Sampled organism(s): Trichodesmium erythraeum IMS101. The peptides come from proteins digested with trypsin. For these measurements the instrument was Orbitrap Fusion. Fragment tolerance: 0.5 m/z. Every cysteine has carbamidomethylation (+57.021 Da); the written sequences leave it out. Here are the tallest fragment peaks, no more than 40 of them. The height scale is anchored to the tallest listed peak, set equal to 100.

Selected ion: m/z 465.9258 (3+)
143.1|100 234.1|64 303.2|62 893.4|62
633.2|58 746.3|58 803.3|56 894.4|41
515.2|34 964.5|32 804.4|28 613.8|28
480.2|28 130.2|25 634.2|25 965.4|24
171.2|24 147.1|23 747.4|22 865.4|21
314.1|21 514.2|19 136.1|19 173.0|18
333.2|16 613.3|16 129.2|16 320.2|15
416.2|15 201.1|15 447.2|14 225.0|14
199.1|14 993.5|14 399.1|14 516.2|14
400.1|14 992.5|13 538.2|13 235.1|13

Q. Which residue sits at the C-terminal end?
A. Lysine, symbol K.

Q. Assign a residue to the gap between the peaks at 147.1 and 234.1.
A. Observed 87.0, residue mass 87.0, matched to serine (S).

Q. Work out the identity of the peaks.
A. y1 +K (147.1), y2 +S (234.1), y3 +V (333.2), y4 +F (480.2), y10++ (613.8), y11+++ +L (447.2), b2 +GL (171.2), b7 (803.3), a2 (143.1), imm Y (136.1), b7 isotope (804.4)

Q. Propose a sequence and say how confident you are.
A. GLYRPTDIFVSK, probability 0.99

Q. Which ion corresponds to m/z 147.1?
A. Assignment for m/z 147.1: y1, i.e. the last residue (K), charge 1+.

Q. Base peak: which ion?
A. You are looking at a2 at m/z 143.1, which corresponds to the first 2 residues (GL), charge 1+, minus CO.

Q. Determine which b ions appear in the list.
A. b2 and b7.

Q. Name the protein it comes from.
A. GDP-mannose 4,6-dehydratase (gmd, Q110G5), residues 275 to 286.